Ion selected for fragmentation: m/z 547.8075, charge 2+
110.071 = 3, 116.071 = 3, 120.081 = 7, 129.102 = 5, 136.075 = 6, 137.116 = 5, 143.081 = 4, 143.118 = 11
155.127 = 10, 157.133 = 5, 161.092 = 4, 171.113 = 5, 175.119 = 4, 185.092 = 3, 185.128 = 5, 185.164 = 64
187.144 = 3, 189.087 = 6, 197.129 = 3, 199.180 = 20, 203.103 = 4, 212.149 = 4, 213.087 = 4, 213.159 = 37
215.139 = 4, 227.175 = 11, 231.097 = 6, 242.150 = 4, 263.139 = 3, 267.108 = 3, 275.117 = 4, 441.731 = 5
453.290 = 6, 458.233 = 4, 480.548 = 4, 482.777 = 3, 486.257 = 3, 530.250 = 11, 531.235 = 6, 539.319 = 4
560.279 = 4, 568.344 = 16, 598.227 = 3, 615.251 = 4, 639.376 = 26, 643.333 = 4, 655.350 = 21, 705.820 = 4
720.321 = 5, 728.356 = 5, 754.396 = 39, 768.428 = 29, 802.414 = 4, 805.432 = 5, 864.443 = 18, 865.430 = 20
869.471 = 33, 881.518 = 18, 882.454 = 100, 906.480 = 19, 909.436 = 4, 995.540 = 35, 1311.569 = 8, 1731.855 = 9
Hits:
1. VLQDWNALK(+8) (99%)
Molecular formula: C44[13C]6H79N11[15N]2O14
Monoisotopic mass: 1093.6011 Da
Backbone bonds with an ion: 5 of 8
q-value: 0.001
Organism: Homo sapiens
Residues whose order the peaks leave open: D4-W5, N6-L8
Peak assignments: 155.127 is y1+, 453.290 is y4+, 754.396 is y6+, 882.454 is y7+, 441.731 is y7++, 995.540 is y8+, 213.159 is b2+, 137.116 is y1-H2O+, 864.443 is y7-H2O+, 865.430 is y7-NH3+, 185.164 is a2+, 157.133 is int(AL-CO), 185.128 is int(AL), 242.150 is int(LQ)

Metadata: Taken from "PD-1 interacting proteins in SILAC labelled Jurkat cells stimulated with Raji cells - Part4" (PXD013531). In terms of species, the sample is from Homo sapiens. Jurkat-PD-1-OST cells mixed with SILAC heavy (Lys8/Arg10) Raji cells plus SEE, lysed in n-dodecyl-β-maltoside, Strep-Tactin affinity purification, trypsin digestion; Orbitrap Fusion Lumos HCD data-dependent acquisition. Sample conditions: strain: Jurkat T cells with heavy-labelled Raji B cells; material: PD-1-OST affinity-purified complexes from cell lysate; extract: Strep-Tactin affinity purification. The digestion used trypsin. Mass spectrometer: Orbitrap Fusion Lumos. Where isotope peaks gave a fragment's charge, it was converted to its singly charged m/z.